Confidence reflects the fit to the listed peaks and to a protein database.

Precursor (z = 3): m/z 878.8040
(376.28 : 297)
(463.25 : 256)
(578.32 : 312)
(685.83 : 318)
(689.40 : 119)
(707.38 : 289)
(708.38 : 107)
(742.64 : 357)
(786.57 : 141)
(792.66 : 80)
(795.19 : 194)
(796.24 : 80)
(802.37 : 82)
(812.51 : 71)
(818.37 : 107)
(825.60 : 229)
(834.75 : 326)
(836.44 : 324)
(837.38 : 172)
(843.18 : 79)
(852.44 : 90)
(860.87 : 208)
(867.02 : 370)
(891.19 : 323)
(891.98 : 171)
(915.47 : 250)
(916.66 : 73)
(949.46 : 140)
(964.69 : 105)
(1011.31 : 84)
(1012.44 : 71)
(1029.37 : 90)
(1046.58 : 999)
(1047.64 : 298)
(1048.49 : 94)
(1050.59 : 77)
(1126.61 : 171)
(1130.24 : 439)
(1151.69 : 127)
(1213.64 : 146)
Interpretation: [TMT6plex]-DVQETLMPQVLTTLEEDSK[TMT6plex]
Probability: 0.99
Alternative assignments: none in contention
Mods: a TMT 6/10/11-plex tag on the N-terminus and a TMT 6/10/11-plex tag on K19
Theoretical neutral mass: 2633.3875 Da
Bonds covered: 12 of 18
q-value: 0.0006
Neutral mass: 2633.390 Da
Residues the ladder does not order: D1-T5, P8-V10
Fragment ions:
(376.28 : 297) y1
(463.25 : 256) y2
(578.32 : 312) y3
(685.83 : 318) b10^2
(689.40 : 119) y4-H2O
(707.38 : 289) y4
(708.38 : 107) y4+i
(742.64 : 357) b11^2
(786.57 : 141) none
(792.66 : 80) none
(795.19 : 194) y12^2
(796.24 : 80) none
(802.37 : 82) b5
(812.51 : 71) none
(818.37 : 107) y5-H2O
(825.60 : 229) none
(834.75 : 326) b13-H2O^2
(836.44 : 324) y5
(837.38 : 172) y5+i
(843.18 : 79) none
(852.44 : 90) none
(860.87 : 208) y13^2
(867.02 : 370) none
(891.19 : 323) b14-H2O^2
(891.98 : 171) none
(915.47 : 250) b6
(916.66 : 73) b6+i
(949.46 : 140) y6
(964.69 : 105) b15^2
(1011.31 : 84) none
(1012.44 : 71) none
(1029.37 : 90) none
(1046.58 : 999) b7
(1047.64 : 298) b7+i
(1048.49 : 94) none
(1050.59 : 77) y7
(1126.61 : 171) b8-NH3
(1130.24 : 439) b18^2
(1151.69 : 127) y8
(1213.64 : 146) none

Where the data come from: Material from Homo sapiens was analysed. Protease: trypsin. The instrument in this experiment was Orbitrap Fusion; ions were fragmented by CID. Fragment masses are of low resolution, good to about 0.5 m/z.